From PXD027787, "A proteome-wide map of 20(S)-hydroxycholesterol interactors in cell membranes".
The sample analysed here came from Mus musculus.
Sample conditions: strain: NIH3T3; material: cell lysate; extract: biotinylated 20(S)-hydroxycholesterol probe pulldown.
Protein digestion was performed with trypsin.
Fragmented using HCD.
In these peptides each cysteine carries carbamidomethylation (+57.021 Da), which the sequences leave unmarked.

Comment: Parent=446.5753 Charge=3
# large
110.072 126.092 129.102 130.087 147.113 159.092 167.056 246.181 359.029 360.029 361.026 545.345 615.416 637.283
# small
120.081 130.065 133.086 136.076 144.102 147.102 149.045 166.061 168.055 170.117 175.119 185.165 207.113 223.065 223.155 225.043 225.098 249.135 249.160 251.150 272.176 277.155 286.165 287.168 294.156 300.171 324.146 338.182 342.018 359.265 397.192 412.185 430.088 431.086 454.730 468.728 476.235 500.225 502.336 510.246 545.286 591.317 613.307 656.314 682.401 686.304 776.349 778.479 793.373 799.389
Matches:
  [+43.0058]-LHSFQHWLVK: 0.85
Elemental formula: C64H92N18O14
Precursor mass error: +0.0 ppm
Matched intensity: 47%
Backbone bonds with an ion: 7 of 9
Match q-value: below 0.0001
Precursor neutral mass: 1336.704 Da
Residues the ladder does not order: S3-Q5
Ion assignments: 110.072 (Imm-H), 120.081 (Imm-F), 129.102 (a(1)), 130.087 (y(1)-17), 147.113 (y(1)), 159.092 (Imm-W), 225.098 (int. HS), 246.181 (y(2)), 272.176 (int. WL-28), 294.156 (b(2)), 300.171 (int. WL), 324.146 (int. HW), 359.265 (y(3)), 397.192 (b(6)^2), 500.225 (int. HSFQ), 510.246 (b(4)-18), 545.345 (y(4)), 591.317 (y(9)^2), 656.314 (b(5)), 682.401 (y(5)), 776.349 (b(6)-17), 793.373 (b(6))